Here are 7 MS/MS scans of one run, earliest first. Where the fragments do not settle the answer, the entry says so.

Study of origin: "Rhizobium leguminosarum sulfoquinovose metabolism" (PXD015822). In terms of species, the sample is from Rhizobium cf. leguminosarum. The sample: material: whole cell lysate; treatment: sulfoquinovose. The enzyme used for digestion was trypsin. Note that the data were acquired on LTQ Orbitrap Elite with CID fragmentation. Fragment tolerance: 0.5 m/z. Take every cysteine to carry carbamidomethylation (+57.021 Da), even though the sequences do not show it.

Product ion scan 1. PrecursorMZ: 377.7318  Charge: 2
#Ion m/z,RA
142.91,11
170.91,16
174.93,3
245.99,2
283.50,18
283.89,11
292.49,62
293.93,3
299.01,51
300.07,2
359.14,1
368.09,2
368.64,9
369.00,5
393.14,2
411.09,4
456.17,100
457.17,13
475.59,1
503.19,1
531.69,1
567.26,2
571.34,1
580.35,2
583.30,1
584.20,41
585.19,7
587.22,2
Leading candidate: GIQPLAR - 95%
What each peak is:
- 142.91: a2
- 170.91: b2
- 174.93: y1
- 245.99: y2
- 292.49: y5^2
- 299.01: b3
- 359.14: y3
- 368.64: precursor-H2O^2
- 456.17: y4
- 457.17: y4 13C
- 567.26: y5-NH3
- 584.20: y5
- 585.19: y5 13C

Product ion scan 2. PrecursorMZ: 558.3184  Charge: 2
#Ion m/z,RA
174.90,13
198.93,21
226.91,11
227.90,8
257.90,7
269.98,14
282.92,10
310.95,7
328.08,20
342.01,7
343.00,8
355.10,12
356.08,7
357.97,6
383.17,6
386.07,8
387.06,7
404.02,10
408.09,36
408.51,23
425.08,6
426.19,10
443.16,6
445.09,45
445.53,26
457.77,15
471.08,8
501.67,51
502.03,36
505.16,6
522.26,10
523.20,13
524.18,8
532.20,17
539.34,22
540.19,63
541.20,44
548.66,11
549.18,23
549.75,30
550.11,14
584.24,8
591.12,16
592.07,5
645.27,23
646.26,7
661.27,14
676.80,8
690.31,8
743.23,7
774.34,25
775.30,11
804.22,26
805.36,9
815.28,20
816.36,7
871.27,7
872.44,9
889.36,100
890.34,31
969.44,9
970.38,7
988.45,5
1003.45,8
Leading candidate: LLDELKQEK - 98%
What each peak is:
- 198.93: a2
- 226.91: b2
- 342.01: b3
- 386.07: y3-H2O
- 404.02: y3
- 443.16: a4
- 445.09: y7^2
- 471.08: b4
- 501.67: y8^2
- 532.20: y4
- 549.18: precursor-H2O^2
- 584.24: b5
- 645.27: y5
- 646.26: y5 13C
- 774.34: y6
- 775.30: y6 13C
- 871.27: y7-H2O
- 872.44: y7-NH3
- 889.36: y7
- 890.34: y7 13C
- 969.44: b8
- 970.38: b8 13C

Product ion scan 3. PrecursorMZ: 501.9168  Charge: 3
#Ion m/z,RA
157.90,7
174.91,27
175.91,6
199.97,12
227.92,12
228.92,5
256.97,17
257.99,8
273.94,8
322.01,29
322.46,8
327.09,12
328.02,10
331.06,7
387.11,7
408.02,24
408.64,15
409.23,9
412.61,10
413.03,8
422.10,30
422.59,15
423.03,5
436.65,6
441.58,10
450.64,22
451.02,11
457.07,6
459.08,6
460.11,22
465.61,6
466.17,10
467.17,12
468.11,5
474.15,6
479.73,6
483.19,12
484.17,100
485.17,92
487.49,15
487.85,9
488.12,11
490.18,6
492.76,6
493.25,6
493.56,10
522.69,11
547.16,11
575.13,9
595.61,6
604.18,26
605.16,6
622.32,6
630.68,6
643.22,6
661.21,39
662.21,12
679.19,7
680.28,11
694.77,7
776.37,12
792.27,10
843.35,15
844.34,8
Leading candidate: no reliable match

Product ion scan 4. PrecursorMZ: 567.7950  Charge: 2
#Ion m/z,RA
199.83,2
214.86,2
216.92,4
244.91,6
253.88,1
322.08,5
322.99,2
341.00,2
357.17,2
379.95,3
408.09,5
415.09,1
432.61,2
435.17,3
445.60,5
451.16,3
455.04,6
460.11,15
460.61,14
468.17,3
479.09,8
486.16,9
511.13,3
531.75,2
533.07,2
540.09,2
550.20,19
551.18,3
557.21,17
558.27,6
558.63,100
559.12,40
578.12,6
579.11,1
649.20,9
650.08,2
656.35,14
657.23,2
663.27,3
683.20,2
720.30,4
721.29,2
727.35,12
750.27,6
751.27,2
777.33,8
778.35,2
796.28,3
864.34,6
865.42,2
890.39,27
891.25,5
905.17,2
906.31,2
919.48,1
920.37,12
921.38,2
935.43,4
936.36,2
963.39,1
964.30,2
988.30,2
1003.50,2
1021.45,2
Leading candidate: QAASGGIDLFR - 85%
What each peak is:
- 322.08: y2
- 341.00: b4-NH3
- 415.09: b5
- 432.61: y8^2
- 435.17: y3
- 455.04: b6-NH3
- 468.17: y9^2
- 550.20: y4
- 551.18: y4 13C
- 557.21: a7
- 558.63: precursor-H2O^2
- 663.27: y5
- 720.30: y6
- 721.29: y6 13C
- 777.33: y7
- 778.35: y7 13C
- 796.28: b9-NH3
- 864.34: y8
- 865.42: y8 13C
- 935.43: y9
- 936.36: y9 13C

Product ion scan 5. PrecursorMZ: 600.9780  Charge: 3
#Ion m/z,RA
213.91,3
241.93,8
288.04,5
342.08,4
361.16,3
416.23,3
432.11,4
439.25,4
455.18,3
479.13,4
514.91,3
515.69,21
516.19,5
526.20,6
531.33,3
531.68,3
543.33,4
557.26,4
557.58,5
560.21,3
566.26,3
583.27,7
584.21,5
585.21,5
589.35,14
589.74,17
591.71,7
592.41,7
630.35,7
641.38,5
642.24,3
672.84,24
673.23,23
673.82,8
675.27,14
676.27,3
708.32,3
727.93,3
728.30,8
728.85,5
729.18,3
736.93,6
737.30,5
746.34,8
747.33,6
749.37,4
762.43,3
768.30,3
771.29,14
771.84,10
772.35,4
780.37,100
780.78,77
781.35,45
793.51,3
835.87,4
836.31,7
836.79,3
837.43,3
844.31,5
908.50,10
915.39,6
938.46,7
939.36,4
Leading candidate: LQSQPWHMYSGVLVR - 50%; or LQSQPWHMYSGVIVR - 50%
I/L variants: identical fragment masses.
What each peak is, taking the likeliest candidate:
- 531.33: y9^2
- 543.33: y5
- 630.35: y6
- 672.84: y11^2
- 736.93: y12^2
- 771.29: y13-H2O^2
- 780.37: y13^2
- 793.51: y7

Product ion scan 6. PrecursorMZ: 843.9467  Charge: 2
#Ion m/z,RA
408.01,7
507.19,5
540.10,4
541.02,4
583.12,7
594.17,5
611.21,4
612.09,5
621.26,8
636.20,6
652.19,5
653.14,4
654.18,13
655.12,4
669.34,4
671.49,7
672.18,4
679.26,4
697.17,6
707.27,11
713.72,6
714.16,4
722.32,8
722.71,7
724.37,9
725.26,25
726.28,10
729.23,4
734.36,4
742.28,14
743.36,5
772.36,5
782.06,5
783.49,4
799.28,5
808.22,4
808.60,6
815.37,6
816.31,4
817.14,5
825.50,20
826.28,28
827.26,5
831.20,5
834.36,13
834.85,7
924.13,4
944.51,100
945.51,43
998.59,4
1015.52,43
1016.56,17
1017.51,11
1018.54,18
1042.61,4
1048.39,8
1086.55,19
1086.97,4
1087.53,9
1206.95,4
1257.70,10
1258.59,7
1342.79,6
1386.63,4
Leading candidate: unknown

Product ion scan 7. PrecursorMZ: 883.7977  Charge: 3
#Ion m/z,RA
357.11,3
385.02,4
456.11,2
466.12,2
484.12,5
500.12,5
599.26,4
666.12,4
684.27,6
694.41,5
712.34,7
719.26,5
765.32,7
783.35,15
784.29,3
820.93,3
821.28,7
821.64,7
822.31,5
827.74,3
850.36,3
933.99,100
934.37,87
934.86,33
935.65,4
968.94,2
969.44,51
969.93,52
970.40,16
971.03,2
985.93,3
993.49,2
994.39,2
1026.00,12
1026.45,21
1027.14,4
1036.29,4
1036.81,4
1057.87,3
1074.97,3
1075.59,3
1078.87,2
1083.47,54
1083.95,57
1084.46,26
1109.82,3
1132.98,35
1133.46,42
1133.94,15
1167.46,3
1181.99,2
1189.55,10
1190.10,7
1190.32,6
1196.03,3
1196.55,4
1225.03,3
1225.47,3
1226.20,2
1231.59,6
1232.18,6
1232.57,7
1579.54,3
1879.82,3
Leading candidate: VTALVDLAPDVQFVLDHCGVPDIR - 90%
What each peak is:
- 484.12: b5
- 500.12: y4
- 694.41: b7-H2O
- 712.34: b7
- 783.35: b8
- 784.29: b8 13C
- 933.99: y16^2
- 969.93: y17^2
- 1026.00: y18^2 or b19^2
- 1075.59: b20^2
- 1083.95: y19^2
- 1133.46: y20^2
- 1189.55: y21^2
- 1225.47: y22^2